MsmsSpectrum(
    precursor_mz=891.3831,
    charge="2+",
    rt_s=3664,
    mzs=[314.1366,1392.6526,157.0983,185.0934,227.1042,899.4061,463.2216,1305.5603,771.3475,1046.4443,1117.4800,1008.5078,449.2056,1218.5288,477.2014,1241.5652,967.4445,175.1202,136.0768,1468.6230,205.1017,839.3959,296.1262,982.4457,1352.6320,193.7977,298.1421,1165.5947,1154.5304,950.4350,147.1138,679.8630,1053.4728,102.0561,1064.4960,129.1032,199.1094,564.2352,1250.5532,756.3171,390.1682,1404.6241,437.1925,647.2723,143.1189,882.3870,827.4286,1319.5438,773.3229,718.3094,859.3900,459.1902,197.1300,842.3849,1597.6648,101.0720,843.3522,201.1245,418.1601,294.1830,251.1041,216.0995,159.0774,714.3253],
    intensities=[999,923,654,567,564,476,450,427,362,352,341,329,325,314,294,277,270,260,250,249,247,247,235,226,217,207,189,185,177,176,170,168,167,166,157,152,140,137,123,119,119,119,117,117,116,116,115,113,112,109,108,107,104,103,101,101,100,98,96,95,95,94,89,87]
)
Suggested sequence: SPEYSTAM[Oxidation]GAGGGHPEAF (confidence 99%)
Modifications: oxidation on M8
Elemental formula: C76H108N20O28S
Theoretical neutral mass: 1780.7363 Da
Bond coverage: 12 of 17
From protein: Alpha-2-macroglobulin-like protein 1 (A2ML1, A8K2U0)
Order not shown by the fragments: S1-P2, G12-H14, P15-E16, A17-F18
Peak identities:
314.1366 → b3
157.0983 → a2
185.0934 → b2
227.1042 → int(PE)
899.4061 → y10
463.2216 → y4
1305.5603 → y14
771.3475 → y8
1046.4443 → y11
1117.4800 → y12
449.2056 → a4
1218.5288 → y13
477.2014 → b4
1241.5652 → y14-CH4SO
136.0768 → imm. Y
1468.6230 → y15
296.1262 → b3-H2O
982.4457 → y11-CH4SO
298.1421 → int(PEA)
1154.5304 → y13-CH4SO
102.0561 → imm. E
199.1094 → int(PE-CO)
564.2352 → b5
390.1682 → int(PEY)
1404.6241 → y15-CH4SO
647.2723 → b6-H2O
1319.5438 → b14
773.3229 → b16++
718.3094 → b7-H2O
459.1902 → b4-H2O
842.3849 → y9
1597.6648 → y16
251.1041 → int(YS)
714.3253 → y7

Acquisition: The sample comes from Homo sapiens. Fragmentation | HCD.